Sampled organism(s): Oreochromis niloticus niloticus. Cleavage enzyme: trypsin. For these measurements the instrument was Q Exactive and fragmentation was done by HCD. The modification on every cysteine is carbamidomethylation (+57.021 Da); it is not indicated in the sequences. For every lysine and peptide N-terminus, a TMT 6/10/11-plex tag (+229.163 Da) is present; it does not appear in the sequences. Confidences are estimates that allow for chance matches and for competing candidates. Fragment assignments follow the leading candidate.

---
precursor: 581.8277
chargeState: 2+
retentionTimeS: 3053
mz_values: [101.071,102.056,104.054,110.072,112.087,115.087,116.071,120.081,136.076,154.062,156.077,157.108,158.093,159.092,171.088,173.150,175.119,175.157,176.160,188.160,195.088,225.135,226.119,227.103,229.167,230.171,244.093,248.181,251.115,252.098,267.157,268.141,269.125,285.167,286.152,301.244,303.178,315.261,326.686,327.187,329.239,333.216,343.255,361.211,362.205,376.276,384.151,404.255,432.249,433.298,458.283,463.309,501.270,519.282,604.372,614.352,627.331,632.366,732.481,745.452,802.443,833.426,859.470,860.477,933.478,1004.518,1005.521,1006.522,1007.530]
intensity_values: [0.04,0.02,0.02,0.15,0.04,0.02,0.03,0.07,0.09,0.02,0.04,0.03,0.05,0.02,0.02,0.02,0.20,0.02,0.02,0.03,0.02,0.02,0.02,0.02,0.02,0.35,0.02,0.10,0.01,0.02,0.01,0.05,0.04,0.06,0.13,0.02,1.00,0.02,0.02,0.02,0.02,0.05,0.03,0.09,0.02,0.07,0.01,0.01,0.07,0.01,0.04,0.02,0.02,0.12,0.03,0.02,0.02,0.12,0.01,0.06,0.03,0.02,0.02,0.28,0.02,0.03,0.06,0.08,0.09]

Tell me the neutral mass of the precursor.
1161.641 Da, where the mass equals 2 times (m/z − 1.00728).

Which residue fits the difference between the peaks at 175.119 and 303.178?
Taking the difference yields 128.059, in agreement with glutamine (Q), residue mass 128.059.

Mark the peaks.
175.119 [y1], 303.178 [y2], 802.443 [y7], 361.211 [b1], 432.249 [b2], 519.282 [b3], 632.366 [b4], 745.452 [b5], 860.477 [b6], 157.108 [y1-18], 158.093 [y1-17], 285.167 [y2-18], 286.152 [y2-17], 501.270 [b3-18], 614.352 [b4-18], 333.216 [a1], 404.255 [a2], 604.372 [a4], 244.093 [internal DQ], 101.071 [immonium Q], 104.054 [immonium M], 112.087 [immonium R-17], 230.171 [intact tag]

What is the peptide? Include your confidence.
MASILDQR (0.99)